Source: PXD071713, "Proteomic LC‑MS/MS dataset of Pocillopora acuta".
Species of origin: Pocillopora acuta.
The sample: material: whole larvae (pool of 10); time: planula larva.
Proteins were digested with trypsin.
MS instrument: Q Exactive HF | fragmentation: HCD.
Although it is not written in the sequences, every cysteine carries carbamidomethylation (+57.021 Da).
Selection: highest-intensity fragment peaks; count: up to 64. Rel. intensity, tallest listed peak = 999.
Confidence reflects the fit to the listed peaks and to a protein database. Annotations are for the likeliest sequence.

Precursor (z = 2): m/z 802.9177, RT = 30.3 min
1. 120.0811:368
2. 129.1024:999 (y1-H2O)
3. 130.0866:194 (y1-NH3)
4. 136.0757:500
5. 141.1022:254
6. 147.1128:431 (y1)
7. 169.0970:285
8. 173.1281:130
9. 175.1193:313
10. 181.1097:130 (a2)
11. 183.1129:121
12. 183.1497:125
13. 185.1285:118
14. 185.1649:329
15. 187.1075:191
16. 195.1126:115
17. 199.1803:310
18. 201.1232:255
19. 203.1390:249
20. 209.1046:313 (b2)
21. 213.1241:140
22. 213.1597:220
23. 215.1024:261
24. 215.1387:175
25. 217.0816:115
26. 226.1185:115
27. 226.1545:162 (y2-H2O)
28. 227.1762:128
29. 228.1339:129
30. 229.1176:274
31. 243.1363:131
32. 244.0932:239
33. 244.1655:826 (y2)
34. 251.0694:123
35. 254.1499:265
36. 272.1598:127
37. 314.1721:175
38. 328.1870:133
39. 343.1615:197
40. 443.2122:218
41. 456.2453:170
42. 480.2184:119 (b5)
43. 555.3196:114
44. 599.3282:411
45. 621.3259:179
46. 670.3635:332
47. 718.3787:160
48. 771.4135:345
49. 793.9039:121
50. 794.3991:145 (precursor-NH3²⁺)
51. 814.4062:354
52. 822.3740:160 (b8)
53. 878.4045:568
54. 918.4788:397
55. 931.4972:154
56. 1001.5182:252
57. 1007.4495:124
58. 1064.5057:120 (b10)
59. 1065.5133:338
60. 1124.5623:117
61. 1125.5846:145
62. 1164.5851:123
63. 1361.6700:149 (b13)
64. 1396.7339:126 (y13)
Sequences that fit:
- HADGVNIDIESPIPK (0.90)
Formula: C70H113N19O24 | Share of listed intensity explained: 26% | Observed mass: 1603.821 Da